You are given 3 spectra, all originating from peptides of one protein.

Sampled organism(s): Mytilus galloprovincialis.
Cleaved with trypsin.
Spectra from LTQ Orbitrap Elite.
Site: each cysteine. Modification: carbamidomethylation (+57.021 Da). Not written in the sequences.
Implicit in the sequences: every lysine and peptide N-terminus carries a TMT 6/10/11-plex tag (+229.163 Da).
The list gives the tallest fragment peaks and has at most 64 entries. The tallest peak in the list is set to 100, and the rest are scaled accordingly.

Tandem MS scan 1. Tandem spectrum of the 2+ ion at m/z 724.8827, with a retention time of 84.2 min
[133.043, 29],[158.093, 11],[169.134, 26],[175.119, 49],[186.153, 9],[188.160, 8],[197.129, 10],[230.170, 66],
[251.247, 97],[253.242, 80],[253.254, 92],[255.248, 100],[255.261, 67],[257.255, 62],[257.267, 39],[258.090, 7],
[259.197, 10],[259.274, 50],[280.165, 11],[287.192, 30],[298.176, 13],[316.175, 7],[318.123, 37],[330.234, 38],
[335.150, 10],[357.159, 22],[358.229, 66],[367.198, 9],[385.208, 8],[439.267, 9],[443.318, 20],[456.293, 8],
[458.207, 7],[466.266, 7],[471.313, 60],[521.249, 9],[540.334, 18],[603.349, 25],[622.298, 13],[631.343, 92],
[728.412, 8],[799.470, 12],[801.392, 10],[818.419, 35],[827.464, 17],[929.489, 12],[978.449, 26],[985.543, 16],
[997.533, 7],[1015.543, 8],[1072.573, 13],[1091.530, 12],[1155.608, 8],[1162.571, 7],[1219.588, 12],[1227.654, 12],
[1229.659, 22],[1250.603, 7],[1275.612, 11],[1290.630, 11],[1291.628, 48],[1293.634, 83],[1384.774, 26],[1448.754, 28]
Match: GAICPVTSVCR
Probability correct: 99%
What each peak is:
| m/z | ion |
|---|---|
| 133.043 | C(cam) immonium |
| 158.093 | y1-NH3 |
| 175.119 | y1 |
| 230.170 | cleaved tag |
| 259.197 | a1 |
| 280.165 | internal-PVT-H2O |
| 287.192 | b1 |
| 298.176 | internal-PVT |
| 318.123 | y2-NH3 |
| 330.234 | a2 |
| 335.150 | y2 |
| 357.159 | internal-CPV |
| 358.229 | b2 |
| 385.208 | internal-PVTS |
| 443.318 | a3 |
| 458.207 | internal-CPVT |
| 471.313 | b3 |
| 521.249 | y4 |
| 603.349 | a4 |
| 622.298 | y5 |
| 631.343 | b4 |
| 799.470 | a6 |
| 801.392 | y7-NH3 |
| 818.419 | y7 |
| 827.464 | b6 |
| 978.449 | y8 |
| 997.533 | b8-H2O |
| 1015.543 | b8 |
| 1091.530 | y9 |
| 1162.571 | y10 |
| 1448.754 | precursor |

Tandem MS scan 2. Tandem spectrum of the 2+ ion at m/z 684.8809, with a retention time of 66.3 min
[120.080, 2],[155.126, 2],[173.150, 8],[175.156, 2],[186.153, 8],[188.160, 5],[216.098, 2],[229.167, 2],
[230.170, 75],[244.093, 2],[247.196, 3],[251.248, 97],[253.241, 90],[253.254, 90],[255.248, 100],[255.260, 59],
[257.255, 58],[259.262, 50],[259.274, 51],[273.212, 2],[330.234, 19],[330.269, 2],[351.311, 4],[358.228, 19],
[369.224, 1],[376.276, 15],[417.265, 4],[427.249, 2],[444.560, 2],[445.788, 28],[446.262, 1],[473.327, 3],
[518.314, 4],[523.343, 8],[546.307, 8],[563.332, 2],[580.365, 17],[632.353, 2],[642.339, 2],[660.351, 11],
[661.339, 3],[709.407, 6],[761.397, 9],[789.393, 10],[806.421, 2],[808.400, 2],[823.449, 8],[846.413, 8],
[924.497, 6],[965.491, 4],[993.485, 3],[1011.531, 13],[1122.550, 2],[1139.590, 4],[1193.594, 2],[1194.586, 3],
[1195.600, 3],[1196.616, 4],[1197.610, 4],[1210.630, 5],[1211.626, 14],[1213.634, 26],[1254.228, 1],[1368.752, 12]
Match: QSTNEGFK
Probability correct: 99%
What each peak is:
| m/z | ion |
|---|---|
| 120.080 | F immonium |
| 230.170 | cleaved tag |
| 330.234 | a1 |
| 358.228 | b1 |
| 376.276 | y1 |
| 417.265 | a2 |
| 427.249 | b2-H2O |
| 518.314 | a3 |
| 523.343 | y2 |
| 546.307 | b3 |
| 580.365 | y3 |
| 632.353 | a4 |
| 642.339 | b4-H2O |
| 660.351 | b4 |
| 709.407 | y4 |
| 761.397 | a5 |
| 789.393 | b5 |
| 806.421 | y5-NH3 |
| 823.449 | y5 |
| 846.413 | b6 |
| 924.497 | y6 |
| 965.491 | a7 |
| 993.485 | b7 |
| 1011.531 | y7 |
| 1368.752 | precursor |

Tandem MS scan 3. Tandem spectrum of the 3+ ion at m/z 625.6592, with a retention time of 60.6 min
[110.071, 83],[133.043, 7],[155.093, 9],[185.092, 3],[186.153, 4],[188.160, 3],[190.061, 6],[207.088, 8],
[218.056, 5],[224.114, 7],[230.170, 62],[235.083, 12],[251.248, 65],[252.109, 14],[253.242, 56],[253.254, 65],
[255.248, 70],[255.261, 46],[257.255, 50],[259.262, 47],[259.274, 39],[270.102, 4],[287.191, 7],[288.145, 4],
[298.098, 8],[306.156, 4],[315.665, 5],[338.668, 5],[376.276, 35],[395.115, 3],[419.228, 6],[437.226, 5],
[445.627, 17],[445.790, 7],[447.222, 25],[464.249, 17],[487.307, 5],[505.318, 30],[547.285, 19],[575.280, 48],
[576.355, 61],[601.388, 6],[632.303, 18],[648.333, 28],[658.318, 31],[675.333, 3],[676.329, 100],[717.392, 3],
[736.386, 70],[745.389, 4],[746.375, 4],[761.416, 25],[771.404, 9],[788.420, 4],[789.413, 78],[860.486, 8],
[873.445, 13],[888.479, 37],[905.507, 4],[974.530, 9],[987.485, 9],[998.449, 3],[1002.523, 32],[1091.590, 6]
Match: GCQTLVNHCAEK
Probability correct: 99%
What each peak is:
| m/z | ion |
|---|---|
| 110.071 | H immonium |
| 133.043 | C(cam) immonium |
| 224.114 | internal-NH-CO |
| 230.170 | cleaved tag |
| 252.109 | internal-NH |
| 270.102 | internal-HC-CO |
| 287.191 | b1 |
| 298.098 | internal-HC |
| 376.276 | y1 |
| 419.228 | a2 |
| 437.226 | y5 2+ |
| 447.222 | b2 |
| 487.307 | y2-H2O |
| 505.318 | y2 |
| 547.285 | a3 |
| 575.280 | b3 |
| 576.355 | y3 |
| 648.333 | a4 |
| 658.318 | b4-H2O |
| 676.329 | b4 |
| 736.386 | y4 |
| 761.416 | a5 |
| 771.404 | b5-H2O |
| 789.413 | b5 |
| 860.486 | a6 |
| 873.445 | y5 |
| 888.479 | b6 |
| 974.530 | a7 |
| 987.485 | y6 |
| 1002.523 | b7 |

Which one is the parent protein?
Uncharacterized protein (MGAL_10B058600, A0A8B6F3H4).